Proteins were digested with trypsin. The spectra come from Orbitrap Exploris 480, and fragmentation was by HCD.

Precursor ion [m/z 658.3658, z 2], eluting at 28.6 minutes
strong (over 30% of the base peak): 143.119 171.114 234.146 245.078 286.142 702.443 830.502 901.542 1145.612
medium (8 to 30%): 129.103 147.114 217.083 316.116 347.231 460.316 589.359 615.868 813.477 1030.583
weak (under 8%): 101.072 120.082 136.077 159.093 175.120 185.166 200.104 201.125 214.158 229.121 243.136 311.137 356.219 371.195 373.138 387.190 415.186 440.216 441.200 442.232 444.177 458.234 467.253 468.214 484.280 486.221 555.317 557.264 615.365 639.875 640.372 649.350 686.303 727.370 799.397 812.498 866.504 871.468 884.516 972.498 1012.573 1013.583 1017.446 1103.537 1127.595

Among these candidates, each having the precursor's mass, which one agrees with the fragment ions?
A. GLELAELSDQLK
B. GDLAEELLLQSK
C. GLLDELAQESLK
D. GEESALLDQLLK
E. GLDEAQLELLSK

E. The number of matched b and y ions is 4 for A, 6 for B, 4 for C, 2 for D and 15 for E.

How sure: almost certain
Annotation: imm Q at 101.072; y1-H2O at 129.103; a2 at 143.119; y1 at 147.114; b2 at 171.114; int AQ at 200.104; int LS at 201.125; int DE-CO at 217.083; int LD at 229.121; y2 at 234.146; int LE at 243.136; int DE at 245.078; b3 at 286.142; int DEA at 316.116; y3 at 347.231; int LEL at 356.219; int QLE at 371.195; a4 at 387.190; b4 at 415.186; int EAQL at 442.232; int DEAQ at 444.177; y4 at 460.316; b5-H2O at 468.214; int QLEL at 484.280; b5 at 486.221; y5 at 589.359; y6 at 702.443; b7 at 727.370; y7-H2O at 812.498; y7-NH3 at 813.477; y7 at 830.502; y8-NH3 at 884.516; y8 at 901.542; y9-H2O at 1012.573; y9-H2O isotope at 1013.583; y9 at 1030.583; y10-H2O at 1127.595; y10 at 1145.612